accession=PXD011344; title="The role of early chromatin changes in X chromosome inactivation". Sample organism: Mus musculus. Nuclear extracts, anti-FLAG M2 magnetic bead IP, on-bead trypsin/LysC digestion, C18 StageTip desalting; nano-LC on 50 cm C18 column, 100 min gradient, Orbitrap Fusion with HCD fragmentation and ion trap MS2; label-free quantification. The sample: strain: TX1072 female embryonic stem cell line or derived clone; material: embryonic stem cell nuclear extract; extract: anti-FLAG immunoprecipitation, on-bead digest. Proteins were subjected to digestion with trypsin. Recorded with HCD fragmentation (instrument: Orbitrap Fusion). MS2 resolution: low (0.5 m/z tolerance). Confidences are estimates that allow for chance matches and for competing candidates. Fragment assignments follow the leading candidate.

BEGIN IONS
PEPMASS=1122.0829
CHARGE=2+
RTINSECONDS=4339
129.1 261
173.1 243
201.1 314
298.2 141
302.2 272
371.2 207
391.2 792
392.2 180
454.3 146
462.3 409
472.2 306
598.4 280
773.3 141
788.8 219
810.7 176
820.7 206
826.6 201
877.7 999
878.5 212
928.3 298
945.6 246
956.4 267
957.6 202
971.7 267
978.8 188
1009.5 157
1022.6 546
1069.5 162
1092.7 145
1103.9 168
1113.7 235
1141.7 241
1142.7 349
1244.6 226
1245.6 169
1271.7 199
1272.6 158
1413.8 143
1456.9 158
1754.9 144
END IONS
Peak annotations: 129.1 y1-H2O+; 173.1 a2+; 201.1 b2+; 302.2 b3+; 371.2 b4-H2O+; 391.2 y3+; 392.2 y3+ 13C; 462.3 y4+; 472.2 b5-H2O+; 877.7 y16++; 928.3 y17++; 956.4 y8+; 957.6 y8+ 13C; 971.7 y18++; 1142.7 y10+; 1271.7 y11+; 1272.6 y11+ 13C; 1456.9 y13+
Peptide matches: {"SITSTPLSGKESVFFAEAPFK": "high, 99%"}
Mods: none; Mass error: -0.4 ppm; Backbone bonds with an ion: 10 of 20; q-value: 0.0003; Source protein: Ankycorbin (Rai14, Q9EP71); Residues: 293-313; Observed mass: 2242.151 Da; Stretches of unproven order: S1-I2, P6-S8, G9-K10, S12-V13, F14-E17, P19-K21